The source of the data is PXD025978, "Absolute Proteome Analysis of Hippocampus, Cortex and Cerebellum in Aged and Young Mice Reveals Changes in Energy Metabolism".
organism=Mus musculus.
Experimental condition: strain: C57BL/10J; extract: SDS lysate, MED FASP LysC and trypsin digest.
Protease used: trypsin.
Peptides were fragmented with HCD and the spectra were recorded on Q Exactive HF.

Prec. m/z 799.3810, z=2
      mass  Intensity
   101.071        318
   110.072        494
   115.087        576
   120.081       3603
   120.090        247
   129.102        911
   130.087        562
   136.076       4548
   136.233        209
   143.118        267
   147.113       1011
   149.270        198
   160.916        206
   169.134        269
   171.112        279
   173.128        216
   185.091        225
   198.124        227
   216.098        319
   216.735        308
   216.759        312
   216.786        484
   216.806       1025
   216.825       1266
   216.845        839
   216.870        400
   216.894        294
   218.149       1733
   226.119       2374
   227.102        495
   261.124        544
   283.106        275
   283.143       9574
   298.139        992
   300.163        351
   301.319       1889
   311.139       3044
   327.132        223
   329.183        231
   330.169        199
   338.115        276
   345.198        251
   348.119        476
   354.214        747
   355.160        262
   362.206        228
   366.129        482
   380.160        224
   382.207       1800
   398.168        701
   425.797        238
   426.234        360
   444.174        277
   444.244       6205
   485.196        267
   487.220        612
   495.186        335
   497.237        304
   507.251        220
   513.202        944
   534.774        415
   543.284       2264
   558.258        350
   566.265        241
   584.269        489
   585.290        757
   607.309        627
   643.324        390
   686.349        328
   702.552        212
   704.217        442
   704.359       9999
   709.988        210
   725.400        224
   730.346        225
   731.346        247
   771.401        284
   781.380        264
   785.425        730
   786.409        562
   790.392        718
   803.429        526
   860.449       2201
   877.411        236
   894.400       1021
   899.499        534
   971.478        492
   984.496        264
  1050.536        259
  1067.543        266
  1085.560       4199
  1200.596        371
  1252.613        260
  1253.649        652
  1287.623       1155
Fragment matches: [(101.071, "imm. Q"), (120.081, "imm. F"), (129.102, "y1-H2O"), (130.087, "y1-NH3"), (136.076, "imm. Y"), (147.113, "y1"), (198.124, "internal PQ-CO"), (218.149, "y2"), (226.119, "internal PQ"), (227.102, "internal PE"), (261.124, "internal PY"), (283.143, "a2"), (298.139, "internal PEA"), (311.139, "b2"), (329.183, "y3-H2O"), (330.169, "y3-NH3"), (348.119, "internal YSD-H2O"), (366.129, "internal YSD"), (380.160, "b3-H2O"), (382.207, "internal PQGV"), (398.168, "b3"), (426.234, "y4-H2O"), (444.244, "y4"), (487.220, "internal PYPE"), (495.186, "b4-H2O"), (513.202, "b4"), (534.774, "y10-NH3++"), (543.284, "y10++"), (558.258, "internal PYPEA"), (607.309, "y5"), (686.349, "y6-H2O"), (704.359, "y6"), (785.425, "y7-H2O"), (786.409, "y7-NH3"), (803.429, "y7"), (860.449, "y8"), (894.400, "b8"), (971.478, "y9-NH3"), (1067.543, "y10-H2O"), (1085.560, "y10"), (1200.596, "y11"), (1287.623, "y12")]
Match: FYSDPQGVPYPEAK
Probability: 99%
PTMs: none | Elemental formula: C75H104N16O23 | Monoisotopic mass: 1596.7460 Da | Error: +0.9 ppm | Intensity explained: 76% | Cleavages seen: 10 of 13 | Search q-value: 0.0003 | Termini: one end was not made by the enzyme | Order not fixed by the main ion series: F1-Y2, P5-Q6, P11-E12